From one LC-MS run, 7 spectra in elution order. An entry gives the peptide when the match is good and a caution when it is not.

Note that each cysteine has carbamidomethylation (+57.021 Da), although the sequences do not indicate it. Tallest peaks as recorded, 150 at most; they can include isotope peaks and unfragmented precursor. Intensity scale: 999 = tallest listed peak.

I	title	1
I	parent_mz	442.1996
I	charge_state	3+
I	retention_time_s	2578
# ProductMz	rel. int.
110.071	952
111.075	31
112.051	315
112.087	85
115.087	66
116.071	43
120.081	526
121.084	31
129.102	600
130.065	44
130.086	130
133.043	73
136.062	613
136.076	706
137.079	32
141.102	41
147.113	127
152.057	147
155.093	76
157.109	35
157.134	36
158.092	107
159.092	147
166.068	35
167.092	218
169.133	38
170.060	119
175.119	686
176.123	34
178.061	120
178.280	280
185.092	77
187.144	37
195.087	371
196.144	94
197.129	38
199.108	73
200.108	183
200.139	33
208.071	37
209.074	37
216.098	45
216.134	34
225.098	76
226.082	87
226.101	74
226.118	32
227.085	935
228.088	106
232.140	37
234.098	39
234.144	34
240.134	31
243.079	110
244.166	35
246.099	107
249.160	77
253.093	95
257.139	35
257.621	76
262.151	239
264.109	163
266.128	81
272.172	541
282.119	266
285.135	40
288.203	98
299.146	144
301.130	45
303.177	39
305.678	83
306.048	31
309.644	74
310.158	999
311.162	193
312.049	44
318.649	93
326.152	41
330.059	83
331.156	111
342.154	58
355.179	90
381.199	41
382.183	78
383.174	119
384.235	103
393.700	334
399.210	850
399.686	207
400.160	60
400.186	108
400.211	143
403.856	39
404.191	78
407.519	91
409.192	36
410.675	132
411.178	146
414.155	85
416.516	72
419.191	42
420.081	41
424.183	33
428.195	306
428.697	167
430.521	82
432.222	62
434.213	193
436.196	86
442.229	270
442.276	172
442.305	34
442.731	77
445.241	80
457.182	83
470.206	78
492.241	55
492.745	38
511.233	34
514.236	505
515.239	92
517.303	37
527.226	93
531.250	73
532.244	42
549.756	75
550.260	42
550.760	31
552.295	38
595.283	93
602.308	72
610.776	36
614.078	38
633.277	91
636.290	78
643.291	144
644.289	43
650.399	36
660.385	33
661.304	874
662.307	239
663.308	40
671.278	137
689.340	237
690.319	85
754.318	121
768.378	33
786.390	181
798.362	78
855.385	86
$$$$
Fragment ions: 175.119: y1 | 262.151: y2 | 399.210: y3 | 200.108: y3^2 | 514.236: y4 | 257.621: y4^2 | 661.304: y5 | 331.156: y5^2 | 798.362: y6 | 399.686: y6^2 | 855.385: y7 | 428.195: y7^2 | 403.856: y8^3 | 470.206: b2 | 527.226: b3 | 157.109: y1-H2O | 158.092: y1-NH3 | 381.199: y3-H2O | 382.183: y3-NH3 | 643.291: y5-H2O | 419.191: y7-H2O^2 | 436.196: precursor-H2O^3 | 342.154: int. GHF | 400.160: int. HFD | 457.182: int. GHFD | 110.071: immonium H | 112.087: immonium R-NH3 | 120.081: immonium F | 111.075: immonium H isotope | 121.084: immonium F isotope | 176.123: y1 isotope | 400.186: y6^2 isotope | 428.697: y7^2 isotope | 515.239: y4 isotope | 644.289: y5-H2O isotope | 662.307: y5 isotope | 663.308: y5 2nd isotope
Call: DK(+226.08)GHFDHSR
How sure: probable, 85%
Competing matches: something else - outside chance, 15%

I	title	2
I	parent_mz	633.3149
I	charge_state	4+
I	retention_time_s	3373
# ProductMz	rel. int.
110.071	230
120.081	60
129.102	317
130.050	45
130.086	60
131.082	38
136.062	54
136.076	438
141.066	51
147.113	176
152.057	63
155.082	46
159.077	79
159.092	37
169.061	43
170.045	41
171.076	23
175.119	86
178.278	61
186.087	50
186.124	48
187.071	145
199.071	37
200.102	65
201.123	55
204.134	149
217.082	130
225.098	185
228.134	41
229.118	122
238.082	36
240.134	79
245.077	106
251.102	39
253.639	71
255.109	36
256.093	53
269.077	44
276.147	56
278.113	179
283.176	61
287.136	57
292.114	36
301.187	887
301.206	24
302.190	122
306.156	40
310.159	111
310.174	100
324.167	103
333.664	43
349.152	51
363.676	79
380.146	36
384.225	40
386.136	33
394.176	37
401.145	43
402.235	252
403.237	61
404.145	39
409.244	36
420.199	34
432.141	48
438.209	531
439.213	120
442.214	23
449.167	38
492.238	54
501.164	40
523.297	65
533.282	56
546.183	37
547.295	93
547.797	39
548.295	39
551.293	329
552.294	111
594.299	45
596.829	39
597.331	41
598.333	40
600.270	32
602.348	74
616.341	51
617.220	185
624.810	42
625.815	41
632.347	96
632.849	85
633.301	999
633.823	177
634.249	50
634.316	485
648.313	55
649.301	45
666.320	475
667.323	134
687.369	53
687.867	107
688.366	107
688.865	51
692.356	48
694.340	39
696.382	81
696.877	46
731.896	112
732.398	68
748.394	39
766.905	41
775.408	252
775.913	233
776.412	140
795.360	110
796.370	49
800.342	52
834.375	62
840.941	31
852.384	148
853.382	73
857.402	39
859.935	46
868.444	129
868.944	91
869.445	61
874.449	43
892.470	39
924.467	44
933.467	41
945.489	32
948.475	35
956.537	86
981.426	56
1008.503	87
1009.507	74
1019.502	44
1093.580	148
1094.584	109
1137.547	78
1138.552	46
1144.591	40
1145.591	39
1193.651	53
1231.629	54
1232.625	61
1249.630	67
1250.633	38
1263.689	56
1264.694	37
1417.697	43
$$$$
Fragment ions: 147.113: y1 | 204.134: y2 | 301.187: y3 | 402.235: y4 | 602.348: y6 | 1093.580: y8 | 547.295: y8^2 | 596.829: y9^2 | 1263.689: y10 | 696.382: y11^2 | 731.896: y12^2 | 775.408: y13^2 | 868.444: y15^2 | 225.098: b2 | 324.167: b3 | 438.209: b4 | 551.293: b5 | 276.147: b5^2 | 666.320: b6 | 333.664: b6^2 | 795.360: b7 | 852.384: b8 | 981.426: b9 | 129.102: y1-H2O | 130.086: y1-NH3 | 186.124: y2-H2O | 283.176: y3-H2O | 384.225: y4-H2O | 687.369: y11-H2O^2 | 687.867: y11-NH3^2 | 766.905: y13-NH3^2 | 859.935: y15-NH3^2 | 306.156: b3-H2O | 420.199: b4-H2O | 533.282: b5-H2O | 648.313: b6-H2O | 834.375: b8-H2O | 523.297: a5 | 131.082: int. SA-CO | 141.066: int. SA-H2O | 155.082: int. PG | 159.077: int. SA | 169.061: int. EG-H2O | 187.071: int. EG | 199.071: int. ES-H2O | 200.102: int. AQ | 201.123: int. TV | 217.082: int. ES | 228.134: int. NL | 229.118: int. LD | 245.077: int. DE | 287.136: int. SAQ | 492.238: int. HK(+226.08) | 692.356: int. VHK(+226.08)T | 110.071: immonium H | 302.190: y3 isotope | 403.237: y4 isotope | 439.213: b4 isotope | 547.797: y8^2 isotope | 548.295: y8^2 2nd isotope | 552.294: b5 isotope | 597.331: y9^2 isotope | 667.323: b6 isotope | 688.366: y11-NH3^2 isotope | 688.865: y11-NH3^2 2nd isotope | 696.877: y11^2 isotope | 732.398: y12^2 isotope | 775.913: y13^2 isotope | 776.412: y13^2 2nd isotope | 796.370: b7 isotope | 853.382: b8 isotope | 868.944: y15^2 isotope | 869.445: y15^2 2nd isotope | 1094.584: y8 isotope | 1264.694: y10 isotope
Call: HSVNLDEGESAQAVHK(+226.08)TVTPGK
How sure: probable, 90%
Competing matches: none

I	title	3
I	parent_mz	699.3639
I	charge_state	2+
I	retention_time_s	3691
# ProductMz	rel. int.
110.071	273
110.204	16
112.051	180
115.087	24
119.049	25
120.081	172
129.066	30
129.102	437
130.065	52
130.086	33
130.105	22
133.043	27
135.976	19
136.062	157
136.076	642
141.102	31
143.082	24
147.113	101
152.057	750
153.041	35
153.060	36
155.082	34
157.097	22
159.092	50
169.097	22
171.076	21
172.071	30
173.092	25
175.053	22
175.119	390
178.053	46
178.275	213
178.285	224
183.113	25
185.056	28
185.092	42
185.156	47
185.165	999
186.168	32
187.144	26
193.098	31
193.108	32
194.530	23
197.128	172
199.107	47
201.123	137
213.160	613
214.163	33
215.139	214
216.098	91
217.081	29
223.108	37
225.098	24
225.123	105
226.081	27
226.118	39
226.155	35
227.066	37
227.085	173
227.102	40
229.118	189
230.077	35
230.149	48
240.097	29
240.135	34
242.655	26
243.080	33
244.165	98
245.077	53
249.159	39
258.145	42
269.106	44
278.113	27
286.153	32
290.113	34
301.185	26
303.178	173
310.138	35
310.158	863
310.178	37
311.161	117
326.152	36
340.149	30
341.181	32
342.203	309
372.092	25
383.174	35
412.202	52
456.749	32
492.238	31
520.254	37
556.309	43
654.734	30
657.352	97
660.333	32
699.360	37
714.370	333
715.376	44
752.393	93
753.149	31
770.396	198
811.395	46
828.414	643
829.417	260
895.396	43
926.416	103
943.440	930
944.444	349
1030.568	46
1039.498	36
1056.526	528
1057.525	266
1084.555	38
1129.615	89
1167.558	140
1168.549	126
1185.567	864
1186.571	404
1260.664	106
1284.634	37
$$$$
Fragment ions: 175.119: y1 | 303.178: y2 | 657.352: y3 | 714.370: y4 | 828.414: y5 | 943.440: y6 | 1056.526: y7 | 1185.567: y8 | 1284.634: y9 | 213.160: b2 | 342.203: b3 | 286.153: y2-NH3 | 811.395: y5-NH3 | 926.416: y6-NH3 | 1039.498: y7-NH3 | 520.254: y7-NH3^2 | 1167.558: y8-H2O | 185.165: a2 | 699.360: precursor^2 | 172.071: int. NG | 201.123: int. VE-CO | 229.118: int. VE | 230.077: int. DN | 412.202: int. GK(+226.08) | 186.168: a2 isotope | 214.163: b2 isotope | 715.376: y4 isotope | 829.417: y5 isotope | 944.444: y6 isotope | 1057.525: y7 isotope | 1186.571: y8 isotope
Call: LVEIDNGK(+226.08)QR
How sure: probable, 90%
Competing matches: none

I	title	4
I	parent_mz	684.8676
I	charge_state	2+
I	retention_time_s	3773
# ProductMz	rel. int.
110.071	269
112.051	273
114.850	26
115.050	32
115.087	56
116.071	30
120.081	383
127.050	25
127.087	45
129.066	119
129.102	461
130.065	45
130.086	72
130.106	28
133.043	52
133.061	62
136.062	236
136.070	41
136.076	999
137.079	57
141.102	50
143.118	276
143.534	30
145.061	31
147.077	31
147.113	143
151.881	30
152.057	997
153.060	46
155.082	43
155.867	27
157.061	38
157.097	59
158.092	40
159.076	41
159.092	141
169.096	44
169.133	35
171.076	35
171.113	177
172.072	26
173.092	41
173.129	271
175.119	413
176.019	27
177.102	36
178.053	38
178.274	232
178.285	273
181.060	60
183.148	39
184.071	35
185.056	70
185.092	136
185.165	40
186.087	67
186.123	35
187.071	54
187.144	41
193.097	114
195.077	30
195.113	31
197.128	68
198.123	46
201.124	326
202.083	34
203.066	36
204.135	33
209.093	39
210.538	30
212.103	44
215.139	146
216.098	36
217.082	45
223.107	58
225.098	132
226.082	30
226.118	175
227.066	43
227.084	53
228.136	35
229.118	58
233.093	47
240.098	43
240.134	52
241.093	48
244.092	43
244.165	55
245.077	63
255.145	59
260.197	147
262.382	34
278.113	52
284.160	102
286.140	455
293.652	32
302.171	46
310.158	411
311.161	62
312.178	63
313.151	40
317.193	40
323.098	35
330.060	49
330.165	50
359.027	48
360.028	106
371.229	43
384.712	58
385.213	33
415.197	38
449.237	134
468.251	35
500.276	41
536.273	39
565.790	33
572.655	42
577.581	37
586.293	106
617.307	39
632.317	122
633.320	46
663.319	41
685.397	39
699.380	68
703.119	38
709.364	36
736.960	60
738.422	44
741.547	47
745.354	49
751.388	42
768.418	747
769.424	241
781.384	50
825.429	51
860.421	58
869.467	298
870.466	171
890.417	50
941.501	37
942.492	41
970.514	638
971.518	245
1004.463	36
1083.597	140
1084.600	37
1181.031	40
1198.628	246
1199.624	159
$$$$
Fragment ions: 175.119: y1 | 317.193: y3 | 768.418: y5 | 384.712: y5^2 | 869.467: y6 | 970.514: y7 | 1083.597: y8 | 1198.628: y9 | 171.113: b2 | 286.140: b3 | 500.276: b5 | 158.092: y1-NH3 | 751.388: y5-NH3 | 143.118: a2 | 330.165: int. DIT | 385.213: y5^2 isotope | 769.424: y5 isotope | 870.466: y6 isotope | 971.518: y7 isotope | 1084.600: y8 isotope | 1199.624: y9 isotope
Call: AVDITTPK(+226.08)AAR
How sure: probable, 90%
Competing matches: none

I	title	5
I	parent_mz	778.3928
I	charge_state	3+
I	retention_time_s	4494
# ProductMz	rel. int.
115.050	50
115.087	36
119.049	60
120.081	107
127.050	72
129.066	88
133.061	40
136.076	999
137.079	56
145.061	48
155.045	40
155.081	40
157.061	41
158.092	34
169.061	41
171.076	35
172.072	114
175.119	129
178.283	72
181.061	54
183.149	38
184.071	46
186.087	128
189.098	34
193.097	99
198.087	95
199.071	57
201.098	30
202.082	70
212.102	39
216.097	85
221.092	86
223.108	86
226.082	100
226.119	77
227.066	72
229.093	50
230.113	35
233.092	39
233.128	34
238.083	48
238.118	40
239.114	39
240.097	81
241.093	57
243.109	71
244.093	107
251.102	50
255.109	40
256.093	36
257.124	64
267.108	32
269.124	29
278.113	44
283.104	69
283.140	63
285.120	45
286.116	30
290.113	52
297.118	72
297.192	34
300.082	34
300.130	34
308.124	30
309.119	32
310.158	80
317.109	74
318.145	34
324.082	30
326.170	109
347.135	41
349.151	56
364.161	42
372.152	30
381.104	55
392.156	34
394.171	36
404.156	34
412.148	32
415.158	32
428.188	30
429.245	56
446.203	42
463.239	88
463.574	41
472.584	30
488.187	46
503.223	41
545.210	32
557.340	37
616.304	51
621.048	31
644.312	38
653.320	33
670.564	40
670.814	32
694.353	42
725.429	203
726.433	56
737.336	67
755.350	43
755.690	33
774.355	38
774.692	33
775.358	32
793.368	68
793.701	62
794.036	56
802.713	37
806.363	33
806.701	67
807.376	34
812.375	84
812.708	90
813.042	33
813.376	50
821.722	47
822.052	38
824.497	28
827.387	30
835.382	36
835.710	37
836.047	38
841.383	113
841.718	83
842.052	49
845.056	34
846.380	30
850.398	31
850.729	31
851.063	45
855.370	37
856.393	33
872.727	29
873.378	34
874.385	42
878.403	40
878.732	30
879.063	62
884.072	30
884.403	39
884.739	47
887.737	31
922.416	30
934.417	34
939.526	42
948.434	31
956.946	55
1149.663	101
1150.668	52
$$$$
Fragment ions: 429.245: y4 | 557.340: y5 | 725.429: y7 | 824.497: y8 | 939.526: y9 | 1149.663: y11 | 873.378: b6 | 171.076: b2-H2O | 855.370: b6-H2O | 428.188: b6-H2O^2 | 283.140: int. GPQ | 297.192: int. PAK | 326.170: int. PLD | 120.081: immonium F | 136.076: immonium Y | 137.079: immonium Y isotope | 726.433: y7 isotope | 874.385: b6 isotope | 1150.668: y11 isotope
Call: TSDK(+226.08)NTYFPLDVPAKGPQK as its M+1 isotope
How sure: uncertain, 40%
Competing matches: something else - uncertain, 60%

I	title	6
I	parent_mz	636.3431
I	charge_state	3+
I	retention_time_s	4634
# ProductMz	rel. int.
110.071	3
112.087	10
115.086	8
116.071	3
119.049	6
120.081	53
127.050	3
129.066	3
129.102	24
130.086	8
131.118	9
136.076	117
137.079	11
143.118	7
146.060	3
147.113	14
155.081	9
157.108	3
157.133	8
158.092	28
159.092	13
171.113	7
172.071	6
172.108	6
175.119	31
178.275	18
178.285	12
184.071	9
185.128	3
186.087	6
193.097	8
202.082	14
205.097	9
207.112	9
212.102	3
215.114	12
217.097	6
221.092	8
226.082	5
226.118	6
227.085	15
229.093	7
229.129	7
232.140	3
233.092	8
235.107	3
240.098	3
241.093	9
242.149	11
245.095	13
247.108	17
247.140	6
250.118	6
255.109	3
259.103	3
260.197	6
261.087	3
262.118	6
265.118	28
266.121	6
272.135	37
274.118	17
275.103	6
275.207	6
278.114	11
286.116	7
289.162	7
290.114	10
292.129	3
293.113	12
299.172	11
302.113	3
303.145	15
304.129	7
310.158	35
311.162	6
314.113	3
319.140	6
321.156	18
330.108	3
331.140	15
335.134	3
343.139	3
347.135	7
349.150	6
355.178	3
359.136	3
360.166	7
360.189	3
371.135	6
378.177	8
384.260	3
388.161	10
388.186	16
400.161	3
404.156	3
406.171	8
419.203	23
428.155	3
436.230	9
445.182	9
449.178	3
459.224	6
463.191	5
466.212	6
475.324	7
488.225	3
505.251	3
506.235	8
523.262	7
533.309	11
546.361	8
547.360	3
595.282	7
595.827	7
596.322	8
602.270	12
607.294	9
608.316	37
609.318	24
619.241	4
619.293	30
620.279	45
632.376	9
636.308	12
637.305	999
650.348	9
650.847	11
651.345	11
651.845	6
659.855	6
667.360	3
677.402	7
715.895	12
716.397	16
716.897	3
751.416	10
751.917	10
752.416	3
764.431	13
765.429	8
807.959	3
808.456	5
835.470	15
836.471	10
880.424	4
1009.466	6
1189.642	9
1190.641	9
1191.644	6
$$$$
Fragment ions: 147.113: y1 | 275.207: y2 | 475.324: y4 | 546.361: y5 | 677.402: y6 | 764.431: y7 | 835.470: y8 | 1189.642: y9 | 715.895: y11^2 | 751.416: y12^2 | 807.959: y13^2 | 293.113: b2 | 129.102: y1-H2O | 130.086: y1-NH3 | 650.348: y10-H2O^2 | 650.847: y10-NH3^2 | 275.103: b2-H2O | 388.186: b3-H2O | 459.224: b4-H2O | 607.294: b9-NH3^2 | 265.118: a2 | 596.322: int. LQK(+226.08) | 667.360: int. ALQK(+226.08) | 136.076: immonium Y | 137.079: immonium Y isotope | 266.121: a2 isotope | 547.360: y5 isotope | 651.345: y10-NH3^2 isotope | 651.845: y10-NH3^2 2nd isotope | 716.397: y11^2 isotope | 716.897: y11^2 2nd isotope | 751.917: y12^2 isotope | 752.416: y12^2 2nd isotope | 765.429: y7 isotope | 808.456: y13^2 isotope | 836.471: y8 isotope | 1190.641: y9 isotope | 1191.644: y9 2nd isotope
Call: EYLALQK(+226.08)ASMASLKK
How sure: probable, 90%
Competing matches: none

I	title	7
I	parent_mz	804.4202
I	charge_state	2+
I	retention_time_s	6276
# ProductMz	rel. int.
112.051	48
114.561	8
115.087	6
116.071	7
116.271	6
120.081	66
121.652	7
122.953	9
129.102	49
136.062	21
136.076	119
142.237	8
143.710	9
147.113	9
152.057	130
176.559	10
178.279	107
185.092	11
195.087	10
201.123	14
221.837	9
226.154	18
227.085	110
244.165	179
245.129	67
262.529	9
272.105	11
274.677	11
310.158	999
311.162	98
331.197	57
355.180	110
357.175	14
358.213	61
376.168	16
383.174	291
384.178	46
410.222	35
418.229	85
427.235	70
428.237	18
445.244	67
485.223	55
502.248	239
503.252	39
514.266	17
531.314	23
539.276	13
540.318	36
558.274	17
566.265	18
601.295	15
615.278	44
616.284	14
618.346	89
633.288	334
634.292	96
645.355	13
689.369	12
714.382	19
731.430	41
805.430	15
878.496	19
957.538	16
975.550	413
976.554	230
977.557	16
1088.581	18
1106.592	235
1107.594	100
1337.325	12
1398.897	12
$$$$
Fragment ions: 147.113: y1 | 244.165: y2 | 331.197: y3 | 418.229: y4 | 531.314: y5 | 618.346: y6 | 731.430: y7 | 878.496: y8 | 975.550: y9 | 1106.592: y10 | 502.248: b2 | 633.288: b3 | 129.102: y1-H2O | 226.154: y2-H2O | 957.538: y9-H2O | 1088.581: y10-H2O | 485.223: b2-NH3 | 615.278: b3-H2O | 185.092: int. SP | 201.123: int. LS | 245.129: int. PF | 358.213: int. PFL | 376.168: int. MPF | 445.244: int. PFLS | 120.081: immonium F | 503.252: b2 isotope | 616.284: b3-H2O isotope | 634.292: b3 isotope | 976.554: y9 isotope | 977.557: y9 2nd isotope | 1107.594: y10 isotope
Call: FK(+226.08)MPFLSISSPK
How sure: probable, 90%
Competing matches: none

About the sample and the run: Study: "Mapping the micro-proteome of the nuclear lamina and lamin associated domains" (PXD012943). The sample was obtained from Mus musculus. Proximity labelling (BioID with BioSITe peptide enrichment) in mouse fibroblasts maps proteins at the nuclear lamina and lamin-associated domains (LADs). Cells expressing BirA-m6A-tracer with DD-Dam-LMNB1 were grown with or without shield-1 ligand, and compared with LAP2β-BioID and BirA-m6A-tracer-only controls. For digestion, trypsin was used. Which instrument and fragmentation? LTQ Orbitrap and HCD.